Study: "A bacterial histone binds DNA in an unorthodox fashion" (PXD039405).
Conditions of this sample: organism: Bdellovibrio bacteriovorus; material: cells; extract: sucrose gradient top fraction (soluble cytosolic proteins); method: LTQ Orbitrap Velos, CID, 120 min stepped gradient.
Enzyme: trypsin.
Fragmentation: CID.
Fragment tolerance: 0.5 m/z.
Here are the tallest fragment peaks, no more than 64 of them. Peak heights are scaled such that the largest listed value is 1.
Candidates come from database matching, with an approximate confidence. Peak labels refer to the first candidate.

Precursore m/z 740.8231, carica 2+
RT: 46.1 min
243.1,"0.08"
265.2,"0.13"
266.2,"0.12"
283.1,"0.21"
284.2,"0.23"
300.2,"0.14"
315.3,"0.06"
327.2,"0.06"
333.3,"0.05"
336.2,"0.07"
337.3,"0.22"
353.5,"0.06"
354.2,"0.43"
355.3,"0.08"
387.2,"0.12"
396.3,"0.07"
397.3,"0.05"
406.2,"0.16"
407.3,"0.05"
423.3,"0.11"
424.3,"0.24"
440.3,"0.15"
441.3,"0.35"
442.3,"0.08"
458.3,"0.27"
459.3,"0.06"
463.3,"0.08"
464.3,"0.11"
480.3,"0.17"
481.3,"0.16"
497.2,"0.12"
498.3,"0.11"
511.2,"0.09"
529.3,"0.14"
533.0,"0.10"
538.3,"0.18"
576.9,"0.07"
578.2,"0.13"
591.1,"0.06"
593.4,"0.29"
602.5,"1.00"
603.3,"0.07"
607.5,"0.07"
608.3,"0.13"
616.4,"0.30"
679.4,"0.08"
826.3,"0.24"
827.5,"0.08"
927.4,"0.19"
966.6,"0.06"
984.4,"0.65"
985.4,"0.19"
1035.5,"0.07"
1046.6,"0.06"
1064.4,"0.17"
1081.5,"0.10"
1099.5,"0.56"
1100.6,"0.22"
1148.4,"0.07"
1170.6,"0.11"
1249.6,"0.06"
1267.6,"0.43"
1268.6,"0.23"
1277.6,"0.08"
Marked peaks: y9 984.4; y10 1099.5; y12 1267.6; a4 354.2; y7 826.3; y12 isotope 1268.6; y10 isotope 1100.6; a3 283.1; y9 isotope 985.4; y8 927.4; b5-NH3 480.3; y5 578.2; b5 497.2; y11 1170.6; y4 464.3; y10-H2O 1081.5; y6 679.4; b12 1277.6; y7 isotope 827.5; y11-H2O++ 576.9; b11 1148.4; y9-H2O 966.6; y3-H2O 315.3; y3 333.3
Call: VNPADGTM(+15.99)TNMEGK (99%)
PTMs: oxidation on M8; Chemical formula: C58H97N17O24S2; Theoretical neutral mass: 1479.6334 Da; Precursor mass error: -1.2 ppm; Cleavages seen: 11 of 13; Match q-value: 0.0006